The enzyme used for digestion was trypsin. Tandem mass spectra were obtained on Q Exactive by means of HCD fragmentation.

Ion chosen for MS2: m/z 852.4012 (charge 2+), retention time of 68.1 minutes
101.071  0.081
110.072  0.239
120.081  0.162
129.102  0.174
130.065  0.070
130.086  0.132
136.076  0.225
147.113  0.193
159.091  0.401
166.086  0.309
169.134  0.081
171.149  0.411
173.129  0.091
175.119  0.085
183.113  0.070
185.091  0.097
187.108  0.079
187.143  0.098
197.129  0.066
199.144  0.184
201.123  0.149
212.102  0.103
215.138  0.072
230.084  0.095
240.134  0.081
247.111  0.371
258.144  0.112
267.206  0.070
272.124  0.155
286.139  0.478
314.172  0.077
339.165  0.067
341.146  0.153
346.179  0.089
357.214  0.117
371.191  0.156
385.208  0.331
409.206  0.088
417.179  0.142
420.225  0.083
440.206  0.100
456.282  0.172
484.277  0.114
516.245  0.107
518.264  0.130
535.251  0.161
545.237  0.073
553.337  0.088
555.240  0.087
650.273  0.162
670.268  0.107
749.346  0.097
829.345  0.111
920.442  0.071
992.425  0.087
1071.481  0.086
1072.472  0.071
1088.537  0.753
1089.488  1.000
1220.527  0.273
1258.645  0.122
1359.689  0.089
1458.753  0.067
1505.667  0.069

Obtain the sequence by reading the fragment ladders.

The precursor ion (m/z 852.4012, charge 2+) has a neutral mass of 1702.788 Da.

y ladder, starting at 19.018 for water plus a proton, read from the C-terminus:
y1 147.113: +128.095 = K
y3 420.225: +273.112 = perhaps S + W (order unknown)
y4 535.251: +115.026 = D
y5 650.273: +115.022 = D
y6 749.346: +99.073 = V
y8 992.425: +243.079 = perhaps D + Q, or E + N (order unknown)
y9 1089.488: +97.063 = P
y10 1220.527: +131.039 = M
y ion 1505.667: +285.140 = perhaps E + R, or V + W (order unknown)
From the final y ion to the whole peptide (MH+): 198.13 = a gap consistent with V + V

Start at 1.007 (a proton) and follow the b series from the N-terminus:
b2 199.144: +198.137 = a gap consistent with V + V
b3 314.172: +115.028 = D
b4 371.191: +57.019 = G
b5 484.277: +113.086 = L/I

From these steps alone: [198.137]DGLMP[243.079]VDD[273.112]K. I and L are not distinguished.

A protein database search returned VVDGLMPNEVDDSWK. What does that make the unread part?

198.137 = VV (calculated 198.137)
243.079 = NE (calculated 243.086)
273.112 = SW (calculated 273.111)
Calculated mass 1702.787 Da; observed 1702.788 Da.

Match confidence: secure
Explained peaks: y1-18 (129.102), y1-17 (130.086), y1 (147.113), W immonium (159.091), a2 (171.149), b2 (199.144), int(VDG) (272.124), int(DGL) (286.139), b3 (314.172), int(PNE) (341.146), b4 (371.191), int(VDGL) (385.208), int(DGLM) (417.179), y3 (420.225), a5 (456.282), b5 (484.277), y4 (535.251), y9(2+) (545.237), int(PNEVD) (555.240), y5 (650.273), int(PNEVDD) (670.268), y6 (749.346), y8 (992.425), y9-18 (1071.481), y9-17 (1072.472), y9 (1089.488), y10 (1220.527), y13 (1505.667)